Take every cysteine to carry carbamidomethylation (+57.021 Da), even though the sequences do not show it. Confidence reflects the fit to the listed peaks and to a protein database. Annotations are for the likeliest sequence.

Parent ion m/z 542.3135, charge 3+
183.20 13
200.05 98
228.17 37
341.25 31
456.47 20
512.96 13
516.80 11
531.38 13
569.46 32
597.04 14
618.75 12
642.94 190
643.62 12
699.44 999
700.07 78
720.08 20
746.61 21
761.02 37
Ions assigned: y(9)(2+) 456.47 | y(12)(2+) 642.94 | y(13)(2+) 699.44 | b(2) 228.17 | b(3) 341.25 | a(2) 200.05
Putative IDs:
* NIIFLLGDGLSVAHR 0.90
Formula: C74H121N21O20
Explained intensity: 83%
Backbone bonds with an ion: 3 of 14
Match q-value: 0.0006
Protein: Alkaline phosphatase (E0H31_11360, A0A8G2J233)
Position in protein: 128-142

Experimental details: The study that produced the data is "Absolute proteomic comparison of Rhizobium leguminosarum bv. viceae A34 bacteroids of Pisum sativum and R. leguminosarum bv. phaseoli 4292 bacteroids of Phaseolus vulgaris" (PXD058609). Sample details: material: root nodule bacteroids. Proteolysis: trypsin. Which instrument and fragmentation? LTQ Orbitrap and CID. Fragment tolerance: 0.5 m/z.